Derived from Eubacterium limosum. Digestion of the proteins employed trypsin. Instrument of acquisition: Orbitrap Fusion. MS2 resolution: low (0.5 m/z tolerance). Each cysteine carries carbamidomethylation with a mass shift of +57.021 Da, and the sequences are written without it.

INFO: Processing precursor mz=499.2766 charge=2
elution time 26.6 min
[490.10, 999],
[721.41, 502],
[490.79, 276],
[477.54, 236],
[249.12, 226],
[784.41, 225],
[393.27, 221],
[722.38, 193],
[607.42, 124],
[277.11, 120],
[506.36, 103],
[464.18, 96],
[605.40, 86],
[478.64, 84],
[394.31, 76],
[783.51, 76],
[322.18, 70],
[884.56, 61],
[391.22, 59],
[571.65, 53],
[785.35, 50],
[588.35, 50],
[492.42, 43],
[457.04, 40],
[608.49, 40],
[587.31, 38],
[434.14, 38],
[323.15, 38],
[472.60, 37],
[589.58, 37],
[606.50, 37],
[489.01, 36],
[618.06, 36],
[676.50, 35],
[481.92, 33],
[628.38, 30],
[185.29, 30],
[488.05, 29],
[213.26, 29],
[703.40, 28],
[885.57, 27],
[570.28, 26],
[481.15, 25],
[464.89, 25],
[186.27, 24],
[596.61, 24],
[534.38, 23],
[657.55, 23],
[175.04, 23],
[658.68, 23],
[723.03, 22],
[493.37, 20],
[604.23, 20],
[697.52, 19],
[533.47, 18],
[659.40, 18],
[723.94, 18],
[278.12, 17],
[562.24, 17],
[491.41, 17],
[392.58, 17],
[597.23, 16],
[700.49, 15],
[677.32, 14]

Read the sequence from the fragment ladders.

The neutral mass calculated from the precursor m/z 499.2766 and charge 2+ is 996.539 Da.

y ions: C-terminus first, starting mass water plus a proton (19.018):
y1 175.04: +156.02 = R
y2 322.18: +147.14 = F
y3 393.27: +71.09 = A
y4 506.36: +113.09 = L/I
y5 607.42: +101.06 = T
y6 721.41: +113.99 = N
y7 884.56: +163.15 = Y
Mass difference, last y ion to MH+: 112.99 = L/I

Beginning at a proton (1.007), read the b ions from the N-terminus:
b2 277.11: +276.10 = a mass that would fit E + F, or E + M(+15.99), or L/I + Y
b3 391.22: +114.11 = N
b4 492.42: +101.20 = T
b5 605.40: +112.98 = L/I
b6 676.50: +71.10 = A
Final b -> MH+ less water: 303.04 = a mass that would fit F + R, or M(+15.99) + R

The match is the peptide IYNTLAFR. Its calculated mass is 996.539 Da. The ladders do not distinguish L from I.

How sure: almost certain, 99%
What each peak is: 175.04 y1 | 249.12 a2 | 277.11 b2 | 322.18 y2 | 391.22 b3 | 393.27 y3 | 394.31 y3 isotope | 490.10 parent-H2O++ | 492.42 b4 | 506.36 y4 | 587.31 b5-H2O | 588.35 b5-NH3 | 605.40 b5 | 606.50 b5 isotope | 607.42 y5 | 608.49 y5 isotope | 659.40 b6-NH3 | 676.50 b6 | 677.32 b6 isotope | 703.40 y6-H2O | 721.41 y6 | 722.38 y6 isotope | 884.56 y7 | 885.57 y7 isotope